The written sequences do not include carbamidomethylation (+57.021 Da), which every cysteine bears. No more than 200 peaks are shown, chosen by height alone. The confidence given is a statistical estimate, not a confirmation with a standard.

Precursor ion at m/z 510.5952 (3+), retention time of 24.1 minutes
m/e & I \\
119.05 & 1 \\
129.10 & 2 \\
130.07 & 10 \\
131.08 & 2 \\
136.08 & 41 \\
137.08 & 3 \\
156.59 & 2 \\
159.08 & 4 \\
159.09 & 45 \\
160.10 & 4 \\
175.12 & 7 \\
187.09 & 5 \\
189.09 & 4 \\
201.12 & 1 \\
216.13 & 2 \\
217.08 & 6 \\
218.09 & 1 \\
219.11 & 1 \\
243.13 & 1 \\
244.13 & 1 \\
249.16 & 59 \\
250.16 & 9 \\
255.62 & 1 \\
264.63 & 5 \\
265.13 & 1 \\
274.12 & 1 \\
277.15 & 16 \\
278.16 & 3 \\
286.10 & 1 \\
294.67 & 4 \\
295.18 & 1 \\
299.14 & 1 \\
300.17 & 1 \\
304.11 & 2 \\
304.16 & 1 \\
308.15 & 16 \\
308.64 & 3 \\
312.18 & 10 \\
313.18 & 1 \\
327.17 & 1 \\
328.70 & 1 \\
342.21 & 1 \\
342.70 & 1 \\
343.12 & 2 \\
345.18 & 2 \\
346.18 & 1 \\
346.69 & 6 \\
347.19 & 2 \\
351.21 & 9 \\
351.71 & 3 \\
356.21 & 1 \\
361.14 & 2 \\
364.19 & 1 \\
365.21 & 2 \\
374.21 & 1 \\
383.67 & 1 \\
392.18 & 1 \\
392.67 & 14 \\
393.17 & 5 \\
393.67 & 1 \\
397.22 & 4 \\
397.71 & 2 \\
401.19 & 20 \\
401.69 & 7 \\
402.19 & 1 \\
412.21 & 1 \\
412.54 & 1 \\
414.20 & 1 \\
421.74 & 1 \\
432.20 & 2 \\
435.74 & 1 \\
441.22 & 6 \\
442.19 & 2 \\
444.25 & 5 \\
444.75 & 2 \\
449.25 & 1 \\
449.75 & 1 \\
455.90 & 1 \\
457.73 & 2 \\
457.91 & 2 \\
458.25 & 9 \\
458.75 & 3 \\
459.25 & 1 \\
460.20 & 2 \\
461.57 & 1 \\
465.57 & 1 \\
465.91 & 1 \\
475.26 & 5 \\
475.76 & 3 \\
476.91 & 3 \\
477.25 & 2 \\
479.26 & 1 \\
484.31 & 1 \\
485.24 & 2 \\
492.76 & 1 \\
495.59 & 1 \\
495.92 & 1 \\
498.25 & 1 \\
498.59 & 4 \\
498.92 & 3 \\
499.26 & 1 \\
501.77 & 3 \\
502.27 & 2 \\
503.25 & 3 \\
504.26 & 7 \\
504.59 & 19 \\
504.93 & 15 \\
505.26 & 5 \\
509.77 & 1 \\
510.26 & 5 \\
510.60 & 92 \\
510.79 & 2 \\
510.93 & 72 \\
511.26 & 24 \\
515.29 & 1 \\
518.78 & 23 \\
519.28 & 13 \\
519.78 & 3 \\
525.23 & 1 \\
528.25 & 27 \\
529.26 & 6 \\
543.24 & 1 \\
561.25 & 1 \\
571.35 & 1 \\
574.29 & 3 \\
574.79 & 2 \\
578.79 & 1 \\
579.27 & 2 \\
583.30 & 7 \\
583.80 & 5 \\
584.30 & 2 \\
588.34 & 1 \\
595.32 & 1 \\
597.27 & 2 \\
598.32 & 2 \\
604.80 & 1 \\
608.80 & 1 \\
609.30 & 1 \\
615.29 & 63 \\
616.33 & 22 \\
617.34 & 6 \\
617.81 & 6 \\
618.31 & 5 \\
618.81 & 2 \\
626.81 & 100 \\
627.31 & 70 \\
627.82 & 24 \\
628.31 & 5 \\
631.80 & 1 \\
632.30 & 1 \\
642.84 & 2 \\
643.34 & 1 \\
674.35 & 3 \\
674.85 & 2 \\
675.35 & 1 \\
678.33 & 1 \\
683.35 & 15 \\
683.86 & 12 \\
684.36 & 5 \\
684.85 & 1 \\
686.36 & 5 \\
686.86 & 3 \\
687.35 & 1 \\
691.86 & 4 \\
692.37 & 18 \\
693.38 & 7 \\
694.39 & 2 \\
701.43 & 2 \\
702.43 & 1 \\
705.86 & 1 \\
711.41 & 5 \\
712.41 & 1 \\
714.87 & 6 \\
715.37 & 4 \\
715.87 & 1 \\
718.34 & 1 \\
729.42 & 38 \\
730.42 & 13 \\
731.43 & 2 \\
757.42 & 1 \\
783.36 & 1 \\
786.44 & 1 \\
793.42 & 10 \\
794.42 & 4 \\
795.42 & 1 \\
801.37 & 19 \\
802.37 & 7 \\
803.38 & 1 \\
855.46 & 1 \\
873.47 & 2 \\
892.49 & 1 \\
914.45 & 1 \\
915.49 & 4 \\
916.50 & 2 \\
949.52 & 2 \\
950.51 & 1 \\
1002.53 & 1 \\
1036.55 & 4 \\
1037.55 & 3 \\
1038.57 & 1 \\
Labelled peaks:
175.12	y1
312.18	y2
156.59	y2^2
441.22	y3
528.25	y4
264.63	y4^2
615.29	y5
308.15	y5^2
801.37	y6
401.19	y6^2
914.45	y7
457.73	y7^2
578.79	y9^2
642.84	y10^2
686.36	y11^2
457.91	y11^3
714.87	y12^2
476.91	y12^3
159.08	b2
374.21	b4
503.25	b5
616.33	b6
729.42	b7
365.21	b7^2
915.49	b8
458.25	b8^2
1002.53	b9
501.77	b9^2
678.33	b12^2
255.62	y4-H2O^2
597.27	y5-H2O
299.14	y5-H2O^2
783.36	y6-H2O
392.18	y6-H2O^2
392.67	y6-NH3^2
705.86	y12-H2O^2
485.24	b5-H2O
598.32	b6-H2O
711.41	b7-H2O
356.21	b7-H2O^2
449.25	b8-H2O^2
492.76	b9-H2O^2
131.08	a2
588.34	a6
504.59	parent-H2O^3
510.60	parent^3
189.09	int. SE-CO
216.13	int. SK
217.08	int. SE
243.13	int. EL
274.12	int. WS
286.10	int. SSE-H2O
300.17	int. LW
304.11	int. SSE
327.17	int. SKE-H2O
345.18	int. SKE
484.31	int. KELL
159.09	imm W
160.10	imm W isotope
218.09	int. SE isotope
265.13	y4^2 isotope
313.18	y2 isotope
346.18	int. SKE isotope
393.17	y6-NH3^2 isotope
393.67	y6-NH3^2 2nd isotope
401.69	y6^2 isotope
402.19	y6^2 2nd isotope
449.75	b8-H2O^2 isotope
458.75	b8^2 isotope
459.25	b8^2 2nd isotope
477.25	y12^3 isotope
502.27	b9^2 isotope
504.93	parent-H2O^3 isotope
505.26	parent-H2O^3 2nd isotope
510.93	parent^3 isotope
511.26	parent^3 2nd isotope
529.26	y4 isotope
643.34	y10^2 isotope
686.86	y11^2 isotope
712.41	b7-H2O isotope
715.37	y12^2 isotope
715.87	y12^2 2nd isotope
730.42	b7 isotope
731.43	b7 2nd isotope
802.37	y6 isotope
803.38	y6 2nd isotope
916.50	b8 isotope
Peptide call: TGSKELLWSSEHR
Posterior probability: 0.99
Next best: none in contention
Molecular formula: C66H104N20O22; Theoretical neutral mass: 1528.7634 Da; Intensity explained: 51%; Backbone bonds with an ion: 12 of 12; Neutral mass: 1528.764 Da

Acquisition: Sample conditions: run type: standard. How were the ions fragmented? By HCD. The peptides are synthetic standards.